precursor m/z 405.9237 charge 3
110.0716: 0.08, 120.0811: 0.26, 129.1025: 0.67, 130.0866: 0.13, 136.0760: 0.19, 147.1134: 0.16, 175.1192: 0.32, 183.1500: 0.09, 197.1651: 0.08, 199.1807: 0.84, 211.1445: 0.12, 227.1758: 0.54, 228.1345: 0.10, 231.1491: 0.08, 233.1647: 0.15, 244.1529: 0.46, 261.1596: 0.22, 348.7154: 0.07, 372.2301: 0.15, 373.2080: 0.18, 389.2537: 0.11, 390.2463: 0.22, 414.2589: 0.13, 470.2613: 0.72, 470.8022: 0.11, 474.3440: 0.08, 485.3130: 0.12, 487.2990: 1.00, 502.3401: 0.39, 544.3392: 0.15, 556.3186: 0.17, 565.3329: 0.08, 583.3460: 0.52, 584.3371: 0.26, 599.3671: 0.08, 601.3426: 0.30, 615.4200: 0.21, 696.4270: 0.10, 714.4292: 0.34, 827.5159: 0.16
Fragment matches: 175.1192: y1, 390.2463: y3, 487.2990: y4, 244.1529: y4++, 601.3426: y5, 714.4292: y6, 827.5159: y7, 414.2589: y7++, 470.8022: y8++, 544.3392: y9++, 389.2537: b3, 502.3401: b4, 615.4200: b5, 348.7154: y6-H2O++, 372.2301: b3-NH3, 485.3130: b4-NH3, 474.3440: a4, 199.1807: int(LI-CO), 227.1758: int(LI), 228.1345: int(LN), 233.1647: int(FL-CO), 261.1596: int(FL), 120.0811: immonium F
Candidate sequences:
  KFLILNPSKR - near certain, 99%
Formula: C57H98N16O13
Precursor error: -0.5 ppm
Intensity explained: 64%
Backbone bonds with an ion: 8 of 9

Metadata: The origin of the sample is Homo sapiens. Sample details: material: cultured breast cancer cells. Proteins were subjected to digestion with trypsin. Peptide fragmentation: HCD.